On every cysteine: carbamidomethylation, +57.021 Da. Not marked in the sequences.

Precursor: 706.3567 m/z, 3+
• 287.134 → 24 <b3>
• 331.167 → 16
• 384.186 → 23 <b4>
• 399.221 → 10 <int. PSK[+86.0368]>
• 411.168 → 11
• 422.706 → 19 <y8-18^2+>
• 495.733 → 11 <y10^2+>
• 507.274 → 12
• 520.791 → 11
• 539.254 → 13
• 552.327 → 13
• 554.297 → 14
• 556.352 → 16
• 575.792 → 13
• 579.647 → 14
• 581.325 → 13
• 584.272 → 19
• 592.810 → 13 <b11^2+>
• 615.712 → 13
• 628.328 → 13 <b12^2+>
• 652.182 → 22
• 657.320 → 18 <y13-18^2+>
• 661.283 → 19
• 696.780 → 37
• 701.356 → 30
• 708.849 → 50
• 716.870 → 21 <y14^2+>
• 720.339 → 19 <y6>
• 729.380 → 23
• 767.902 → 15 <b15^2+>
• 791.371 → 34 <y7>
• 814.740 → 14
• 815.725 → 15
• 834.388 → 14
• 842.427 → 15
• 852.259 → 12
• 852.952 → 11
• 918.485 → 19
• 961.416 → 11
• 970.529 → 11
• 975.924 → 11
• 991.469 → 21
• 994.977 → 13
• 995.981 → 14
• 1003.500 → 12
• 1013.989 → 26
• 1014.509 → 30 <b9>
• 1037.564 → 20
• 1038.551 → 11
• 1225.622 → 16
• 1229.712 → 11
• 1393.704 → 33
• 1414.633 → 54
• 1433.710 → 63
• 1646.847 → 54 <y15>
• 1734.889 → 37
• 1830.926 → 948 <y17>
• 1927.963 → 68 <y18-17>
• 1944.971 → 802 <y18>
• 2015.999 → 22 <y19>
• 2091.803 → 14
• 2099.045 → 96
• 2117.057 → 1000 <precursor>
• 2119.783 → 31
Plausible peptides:
* TANPSK[+86.0368]TIDLGAAAHYTGDK, favoured
Precursor neutral mass: 2116.048 Da

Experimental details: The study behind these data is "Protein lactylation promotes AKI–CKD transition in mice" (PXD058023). Sample organism: Mus musculus. Conditions of this sample: material: kidney. The proteins had been digested by trypsin. Instrument | timsTOF Pro. Note that fragments of known charge are reported as if singly charged.